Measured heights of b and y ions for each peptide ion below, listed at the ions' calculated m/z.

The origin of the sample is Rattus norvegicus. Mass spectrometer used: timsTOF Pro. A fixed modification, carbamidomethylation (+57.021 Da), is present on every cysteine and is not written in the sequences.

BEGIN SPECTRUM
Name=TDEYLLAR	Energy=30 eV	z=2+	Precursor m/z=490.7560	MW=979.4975
m/z (Th) & Abundance (%) & assignment \\
359.24 & 41.6 & y3+ \\
472.32 & 45.1 & y4+ \\
635.39 & 100.0 & y5+ \\
764.43 & 48.6 & y6+ \\
879.46 & 16.9 & y7+ \\
END SPECTRUM

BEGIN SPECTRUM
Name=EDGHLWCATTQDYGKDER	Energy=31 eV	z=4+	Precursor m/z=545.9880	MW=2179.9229
m/z (Th) & Abundance (%) & assignment \\
304.16 & 91.4 & y2+ \\
439.16 & 50.0 & b4+ \\
505.73 & 91.4 & y8++ \\
604.30 & 100.0 & y5+ \\
642.30 & 95.7 & y11++ \\
767.37 & 7.8 & y6+ \\
789.32 & 37.1 & b13++ \\
882.40 & 25.0 & y7+ \\
898.35 & 40.5 & b7+ \\
1010.45 & 63.8 & y8+ \\
END SPECTRUM

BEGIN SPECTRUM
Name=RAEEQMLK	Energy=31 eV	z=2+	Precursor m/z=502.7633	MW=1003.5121
m/z (Th) & Abundance (%) & assignment \\
228.15 & 16.1 & b2+ \\
260.20 & 7.4 & y2+ \\
357.19 & 11.8 & b3+ \\
391.24 & 16.3 & y3+ \\
486.23 & 33.7 & b4+ \\
519.30 & 16.9 & y4+ \\
614.29 & 86.1 & b5+ \\
648.34 & 19.7 & y5+ \\
745.33 & 100.0 & b6+ \\
777.38 & 4.3 & y6+ \\
848.42 & 6.3 & y7+ \\
858.41 & 39.2 & b7+ \\
END SPECTRUM

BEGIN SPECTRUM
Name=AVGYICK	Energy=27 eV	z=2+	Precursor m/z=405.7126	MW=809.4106
m/z (Th) & Abundance (%) & assignment \\
307.14 & 100.0 & y2+ \\
391.20 & 48.6 & b4+ \\
583.29 & 24.3 & y4+ \\
640.31 & 96.5 & y5+ \\
664.31 & 42.2 & b6+ \\
739.38 & 13.3 & y6+ \\
END SPECTRUM

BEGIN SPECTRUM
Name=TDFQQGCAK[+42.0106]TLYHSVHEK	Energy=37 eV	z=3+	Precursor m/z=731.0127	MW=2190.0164
m/z (Th) & Abundance (%) & assignment \\
217.08 & 14.4 & b2+ \\
276.16 & 10.1 & y2+ \\
364.15 & 20.2 & b3+ \\
368.69 & 6.9 & y6++ \\
413.21 & 19.0 & y3+ \\
450.22 & 7.5 & y7++ \\
492.21 & 27.8 & b4+ \\
506.76 & 6.5 & y8++ \\
512.28 & 3.5 & y4+ \\
539.73 & 4.1 & b9++ \\
557.29 & 4.6 & y9++ \\
590.26 & 1.5 & b10++ \\
599.31 & 26.1 & y5+ \\
620.27 & 19.8 & b5+ \\
642.34 & 15.6 & y10++ \\
646.80 & 0.5 & b11++ \\
677.29 & 1.3 & b6+ \\
677.86 & 19.4 & y11++ \\
736.37 & 32.6 & y6+ \\
757.87 & 22.9 & y12++ \\
786.39 & 100.0 & y13++ \\
796.86 & 2.9 & b13++ \\
837.32 & 5.1 & b7+ \\
840.38 & 3.5 & b14++ \\
850.41 & 64.3 & y14++ \\
889.91 & 1.2 & b15++ \\
899.44 & 18.9 & y7+ \\
908.36 & 3.4 & b8+ \\
914.44 & 22.4 & y15++ \\
958.44 & 2.3 & b16++ \\
987.98 & 28.1 & y16++ \\
1012.52 & 10.4 & y8+ \\
1022.96 & 3.2 & b17++ \\
1045.49 & 11.2 & y17++ \\
1078.46 & 2.1 & b9+ \\
1113.57 & 14.4 & y9+ \\
1179.51 & 1.4 & b10+ \\
1283.67 & 1.5 & y10+ \\
1354.71 & 3.5 & y11+ \\
1514.74 & 1.7 & y12+ \\
1571.76 & 2.2 & y13+ \\
1699.82 & 1.5 & y14+ \\
END SPECTRUM

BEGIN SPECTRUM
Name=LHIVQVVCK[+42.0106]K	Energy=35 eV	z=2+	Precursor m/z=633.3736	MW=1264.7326
m/z (Th) & Abundance (%) & assignment \\
251.15 & 100.0 & b2+ \\
317.22 & 31.4 & y2+ \\
364.23 & 62.8 & b3+ \\
463.30 & 82.7 & b4+ \\
477.25 & 25.0 & y3+ \\
576.32 & 51.9 & y4+ \\
591.36 & 35.9 & b5+ \\
675.39 & 57.0 & y5+ \\
690.43 & 18.6 & b6+ \\
789.50 & 51.9 & b7+ \\
803.44 & 49.4 & y6+ \\
902.51 & 97.4 & y7+ \\
949.53 & 41.0 & b8+ \\
1015.60 & 44.2 & y8+ \\
1119.63 & 38.5 & b9+ \\
1152.66 & 29.5 & y9+ \\
END SPECTRUM

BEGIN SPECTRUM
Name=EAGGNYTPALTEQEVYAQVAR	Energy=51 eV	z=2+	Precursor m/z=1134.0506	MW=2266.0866
m/z (Th) & Abundance (%) & assignment \\
345.22 & 35.0 & y3+ \\
429.17 & 65.0 & b5+ \\
473.28 & 73.7 & y4+ \\
544.32 & 47.5 & y5+ \\
592.24 & 100.0 & b6+ \\
693.28 & 97.5 & b7+ \\
707.38 & 71.2 & y6+ \\
806.45 & 66.3 & y7+ \\
861.37 & 63.8 & b9+ \\
974.46 & 37.5 & b10+ \\
1192.60 & 86.2 & y10+ \\
1204.55 & 13.7 & b12+ \\
1293.64 & 78.8 & y11+ \\
1406.73 & 15.0 & y12+ \\
1477.76 & 15.0 & y13+ \\
1574.82 & 37.5 & y14+ \\
1675.86 & 37.5 & y15+ \\
END SPECTRUM

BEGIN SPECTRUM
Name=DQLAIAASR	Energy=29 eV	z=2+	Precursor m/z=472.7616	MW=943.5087
m/z (Th) & Abundance (%) & assignment \\
244.09 & 2.7 & b2+ \\
357.18 & 19.3 & b3+ \\
404.23 & 37.5 & y4+ \\
517.31 & 32.7 & y5+ \\
588.35 & 100.0 & y6+ \\
701.43 & 43.8 & y7+ \\
END SPECTRUM

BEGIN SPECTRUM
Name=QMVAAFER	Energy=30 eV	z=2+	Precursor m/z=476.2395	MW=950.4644
m/z (Th) & Abundance (%) & assignment \\
359.17 & 66.7 & b3+ \\
451.23 & 47.2 & y3+ \\
522.27 & 57.4 & y4+ \\
593.30 & 48.1 & y5+ \\
692.37 & 100.0 & y6+ \\
823.41 & 24.1 & y7+ \\
END SPECTRUM